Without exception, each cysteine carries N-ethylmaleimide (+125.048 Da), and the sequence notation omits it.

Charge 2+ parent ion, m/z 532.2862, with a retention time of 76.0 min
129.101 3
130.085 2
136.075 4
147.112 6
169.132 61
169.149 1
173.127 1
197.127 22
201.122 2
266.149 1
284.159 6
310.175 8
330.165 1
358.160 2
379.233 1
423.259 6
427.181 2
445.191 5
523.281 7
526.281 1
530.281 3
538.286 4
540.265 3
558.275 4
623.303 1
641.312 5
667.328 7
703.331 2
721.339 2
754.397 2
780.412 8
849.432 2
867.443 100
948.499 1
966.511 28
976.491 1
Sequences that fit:
* PVSLEDLYK: 0.99
Modifications: none | Calculated monoisotopic mass: 1062.5597 Da | Precursor mass error: -1.8 ppm | Matched intensity: 95% | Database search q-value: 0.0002 | Observed mass: 1062.558 Da | Stretches of unproven order: none
Marked peaks: 129.101 y1-18 | 130.085 y1-17 | 136.075 immonium Y | 147.112 y1 | 169.132 a2 | 173.127 internal SL-28 | 197.127 b2 | 201.122 internal SL | 266.149 b3-18 | 284.159 b3 | 310.175 y2 | 330.165 internal SLE | 358.160 internal LED | 379.233 b4-18 | 423.259 y3 | 445.191 internal SLED | 523.281 p-18^2+ | 526.281 b5 | 538.286 y4 | 623.303 b6-18 | 641.312 b6 | 667.328 y5 | 754.397 b7 | 780.412 y6 | 849.432 y7-18 | 867.443 y7 | 948.499 y8-18 | 966.511 y8

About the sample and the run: The study covers Yarrowia lipolytica and Rhodotorula toruloides. The sample: strain: IFO0880; material: cells; method: label-free data-dependent acquisition, Orbitrap Fusion Lumos. The proteins had been digested by trypsin. Acquired with HCD fragmentation.